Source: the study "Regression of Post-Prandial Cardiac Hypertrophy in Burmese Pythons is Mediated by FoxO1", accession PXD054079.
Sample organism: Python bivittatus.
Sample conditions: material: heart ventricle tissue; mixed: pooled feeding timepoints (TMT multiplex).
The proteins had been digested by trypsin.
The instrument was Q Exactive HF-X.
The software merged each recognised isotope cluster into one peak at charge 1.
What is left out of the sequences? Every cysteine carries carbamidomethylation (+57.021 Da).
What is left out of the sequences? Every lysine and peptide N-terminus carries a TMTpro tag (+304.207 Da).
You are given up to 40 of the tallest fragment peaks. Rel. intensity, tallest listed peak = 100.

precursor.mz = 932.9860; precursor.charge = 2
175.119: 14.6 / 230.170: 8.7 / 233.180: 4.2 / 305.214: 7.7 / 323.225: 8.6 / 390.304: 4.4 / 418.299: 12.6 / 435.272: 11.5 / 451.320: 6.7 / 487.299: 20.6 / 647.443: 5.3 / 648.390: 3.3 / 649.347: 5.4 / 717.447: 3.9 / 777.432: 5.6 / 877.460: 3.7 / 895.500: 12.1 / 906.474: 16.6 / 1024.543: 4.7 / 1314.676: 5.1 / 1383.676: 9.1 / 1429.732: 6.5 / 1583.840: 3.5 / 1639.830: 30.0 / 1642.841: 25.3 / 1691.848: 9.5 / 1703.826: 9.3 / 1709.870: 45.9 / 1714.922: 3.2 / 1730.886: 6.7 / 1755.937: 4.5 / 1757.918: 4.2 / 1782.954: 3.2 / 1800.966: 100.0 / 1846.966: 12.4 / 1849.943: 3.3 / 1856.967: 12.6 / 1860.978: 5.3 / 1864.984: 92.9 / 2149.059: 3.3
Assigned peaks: y1 (175.119); tag ion (305.214); a1 (390.304); b1 (418.299); y4 (487.299); b3 (648.390); b4 (777.432); y8-CH4SO (895.500); b5 (906.474); y9-CH4SO (1024.543); b9-CH4SO (1314.676); y12-CH4SO (1383.676)
Call: LTEEEPM(ox)LDLAQR
Reliability: 90%
Close rivals: none found
Molecular formula: C73[13C]7H134N18[15N]2O28S; Calculated mass: 1863.9573 Da; Share of listed intensity explained: 21%; Cleavages seen: 6 of 12; Protein match: 28S ribosomal protein S34, mitochondrial (MRPS34, A0A9F2QWF2); Location: 184-196; Taxon: Python bivittatus; Neutral mass: 1863.957 Da; Order not fixed by the main ion series: T2-E3, P6-D9, L10-Q12